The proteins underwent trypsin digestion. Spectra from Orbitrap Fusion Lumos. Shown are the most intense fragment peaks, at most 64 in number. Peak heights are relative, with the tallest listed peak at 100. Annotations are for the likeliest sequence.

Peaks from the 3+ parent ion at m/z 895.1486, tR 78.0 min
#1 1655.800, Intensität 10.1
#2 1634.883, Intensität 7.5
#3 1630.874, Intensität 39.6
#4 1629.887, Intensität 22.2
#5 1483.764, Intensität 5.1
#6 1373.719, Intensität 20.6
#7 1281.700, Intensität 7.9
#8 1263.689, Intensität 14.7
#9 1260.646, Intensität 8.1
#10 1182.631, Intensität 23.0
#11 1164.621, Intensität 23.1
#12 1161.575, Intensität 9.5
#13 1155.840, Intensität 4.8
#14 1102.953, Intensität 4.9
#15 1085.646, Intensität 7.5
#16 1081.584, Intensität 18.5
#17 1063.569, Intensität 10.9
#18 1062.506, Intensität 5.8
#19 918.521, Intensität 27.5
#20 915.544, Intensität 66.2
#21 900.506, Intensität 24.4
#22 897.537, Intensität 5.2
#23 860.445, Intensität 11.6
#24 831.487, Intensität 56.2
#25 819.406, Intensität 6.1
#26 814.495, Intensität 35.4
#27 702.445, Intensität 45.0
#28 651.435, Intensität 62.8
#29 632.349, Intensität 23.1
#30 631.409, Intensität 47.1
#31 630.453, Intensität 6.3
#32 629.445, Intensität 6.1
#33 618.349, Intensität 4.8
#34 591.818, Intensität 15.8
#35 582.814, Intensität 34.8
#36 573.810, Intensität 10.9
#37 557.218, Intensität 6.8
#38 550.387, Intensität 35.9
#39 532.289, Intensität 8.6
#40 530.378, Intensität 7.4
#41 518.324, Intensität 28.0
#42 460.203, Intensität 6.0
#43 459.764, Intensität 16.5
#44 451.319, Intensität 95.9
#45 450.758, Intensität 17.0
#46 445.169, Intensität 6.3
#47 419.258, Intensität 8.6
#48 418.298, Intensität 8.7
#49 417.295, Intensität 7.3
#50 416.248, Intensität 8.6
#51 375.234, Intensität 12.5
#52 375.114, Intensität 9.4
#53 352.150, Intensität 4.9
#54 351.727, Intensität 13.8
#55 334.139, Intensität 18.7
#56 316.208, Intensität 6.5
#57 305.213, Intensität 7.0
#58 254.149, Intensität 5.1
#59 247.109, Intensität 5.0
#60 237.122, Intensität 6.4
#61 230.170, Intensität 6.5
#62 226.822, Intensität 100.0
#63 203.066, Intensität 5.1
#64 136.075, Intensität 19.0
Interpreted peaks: 451.319 = y1, 550.387 = y2, 651.435 = y3, 814.495 = y4, 915.544 = y5, 1085.646 = y7, 419.258 = b1, 518.324 = b2, 631.409 = b3, 702.445 = b4, 831.487 = b5, 918.521 = b6, 1081.584 = b7, 1182.631 = b8, 1281.700 = b9, 1483.764 = b11, 1655.800 = b13, 897.537 = y5-H2O, 900.506 = b6-H2O, 1063.569 = b7-H2O, 1164.621 = b8-H2O, 1263.689 = b9-H2O, 203.066 = int. SD, 334.139 = int. SYT-H2O, 352.150 = int. SYT, 375.114 = int. SDDG, 136.075 = immonium Y, 305.213 = cleaved tag
Possible identities:
1) (+304.21)-NVLAESYTVSDDGITYTVK(+304.21), probability 0.99
Molecular formula: C107[13C]14H193N23[15N]4O40 | Error: -0.4 ppm | Explained intensity: 60% | Bonds covered: 17 of 18 | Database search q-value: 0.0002 | Neutral mass: 2682.424 Da | Order taken from the database: S10-D11
Likely co-fragmented peptide: (+304.21)-IIVVSDEVAADTVR, charge 2, m/z 896.01; its peaks: 375.234 = y3, 630.453 = b3, 860.445 = y8, 1062.506 = y10, 1161.575 = y11, 1260.646 = y12, 1373.719 = y13